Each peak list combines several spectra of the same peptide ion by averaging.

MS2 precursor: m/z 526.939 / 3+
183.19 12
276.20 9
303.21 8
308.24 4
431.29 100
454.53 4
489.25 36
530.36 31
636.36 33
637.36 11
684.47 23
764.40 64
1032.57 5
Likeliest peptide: HSTYFQLATVGAAGR - very likely
Elemental formula: C70H107N21O21 | Matched intensity: 93% | Backbone bonds with an ion: 6 of 14 | Order not shown by the fragments: H1-Y4, L7-T9, G11-A12, A13-R15
Ions assigned:
m/z 303.21: y3+
m/z 308.24: b3-H2O+
m/z 431.29: y5+
m/z 489.25: b4+
m/z 530.36: y6+
m/z 636.36: b5+
m/z 637.36: b5+ isotope
m/z 684.47: y8-H2O+
m/z 764.40: b6+
m/z 1032.57: b9-NH3+

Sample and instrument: The sample was prepared from Zea mays. Fragmented by HCD. The fragment scans are low resolution (about ±0.5 m/z).